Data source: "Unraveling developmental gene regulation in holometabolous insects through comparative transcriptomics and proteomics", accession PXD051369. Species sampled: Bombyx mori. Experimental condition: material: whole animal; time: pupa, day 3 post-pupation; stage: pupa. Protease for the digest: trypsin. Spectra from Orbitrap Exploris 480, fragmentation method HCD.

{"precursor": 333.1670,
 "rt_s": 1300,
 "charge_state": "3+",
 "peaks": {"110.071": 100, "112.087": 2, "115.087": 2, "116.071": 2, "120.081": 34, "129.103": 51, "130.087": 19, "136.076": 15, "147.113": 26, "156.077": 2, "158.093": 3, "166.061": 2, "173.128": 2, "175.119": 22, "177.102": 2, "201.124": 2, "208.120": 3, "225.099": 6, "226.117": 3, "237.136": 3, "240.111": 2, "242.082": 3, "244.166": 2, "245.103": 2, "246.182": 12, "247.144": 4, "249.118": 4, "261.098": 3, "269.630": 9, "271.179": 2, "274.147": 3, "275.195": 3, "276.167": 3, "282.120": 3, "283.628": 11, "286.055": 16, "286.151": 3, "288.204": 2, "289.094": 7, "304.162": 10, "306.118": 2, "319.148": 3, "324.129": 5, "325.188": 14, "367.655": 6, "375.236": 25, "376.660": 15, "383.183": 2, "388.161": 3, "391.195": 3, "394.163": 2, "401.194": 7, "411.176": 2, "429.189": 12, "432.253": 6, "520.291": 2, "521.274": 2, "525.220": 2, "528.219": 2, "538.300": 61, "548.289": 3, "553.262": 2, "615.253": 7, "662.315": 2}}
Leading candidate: HSGFHADVK
Confidence: 99%
Also possible: none
Mods: none | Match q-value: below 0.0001 | Neutral mass: 996.479 Da | Order taken from the database: H1-S2
Assignments:
110.071,imm. H
129.103,y1-H2O
120.081,imm. F
147.113,y1
130.087,y1-NH3
376.660,b7++
429.189,b4
246.182,y2
283.628,b5++
401.194,a4
367.655,b7-H2O++
225.099,b2
324.129,HAD internal
282.120,b3
319.148,b6++
411.176,b4-H2O